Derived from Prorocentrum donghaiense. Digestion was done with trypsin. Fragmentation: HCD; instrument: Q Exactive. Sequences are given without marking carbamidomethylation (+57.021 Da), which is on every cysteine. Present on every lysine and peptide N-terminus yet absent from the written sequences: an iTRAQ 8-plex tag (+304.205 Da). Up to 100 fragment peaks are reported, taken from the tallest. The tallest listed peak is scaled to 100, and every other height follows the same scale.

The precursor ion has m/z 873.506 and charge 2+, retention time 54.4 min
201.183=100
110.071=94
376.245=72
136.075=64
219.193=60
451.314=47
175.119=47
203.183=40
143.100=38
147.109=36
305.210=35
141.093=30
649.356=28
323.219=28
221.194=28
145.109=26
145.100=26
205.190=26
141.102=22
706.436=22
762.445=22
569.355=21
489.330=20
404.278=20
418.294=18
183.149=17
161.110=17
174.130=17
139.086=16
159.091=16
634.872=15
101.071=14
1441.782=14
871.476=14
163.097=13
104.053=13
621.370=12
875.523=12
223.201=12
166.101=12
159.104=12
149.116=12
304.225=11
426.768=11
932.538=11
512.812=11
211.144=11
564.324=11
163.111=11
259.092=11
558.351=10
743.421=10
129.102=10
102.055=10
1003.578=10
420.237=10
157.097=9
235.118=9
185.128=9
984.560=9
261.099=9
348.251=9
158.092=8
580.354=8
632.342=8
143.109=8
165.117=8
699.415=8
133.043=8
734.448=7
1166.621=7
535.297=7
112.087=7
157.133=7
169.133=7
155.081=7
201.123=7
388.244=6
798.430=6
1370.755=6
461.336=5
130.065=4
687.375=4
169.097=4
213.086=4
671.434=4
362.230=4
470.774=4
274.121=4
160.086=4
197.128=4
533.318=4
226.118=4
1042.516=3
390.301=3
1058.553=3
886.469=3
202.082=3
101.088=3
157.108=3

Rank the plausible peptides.
ALCILGAYEK
Probability: 0.99
Not ruled out: none

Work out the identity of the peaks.
  376.245 b1
  136.075 imm(Y)
  451.314 y1
  305.210 tag ion
  649.356 b3
  762.445 b4
  489.330 b2
  871.476 y5
  621.370 a3
  875.523 b5
  932.538 b6
  743.421 y3
  102.055 imm(E)
  1003.578 b7
  984.560 y6
  348.251 a1
  580.354 y2
  133.043 imm(C(cam))
  734.448 a4
  1370.755 y9
  461.336 a2

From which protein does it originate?
Uncharacterized protein (PCOR1329_LOCUS43990, A0ABN9U020, Prorocentrum cordatum), residues 784 to 793.

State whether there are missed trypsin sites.
No missed cleavages.

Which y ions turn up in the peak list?
y1, y2, y3, y5, y6 and y9.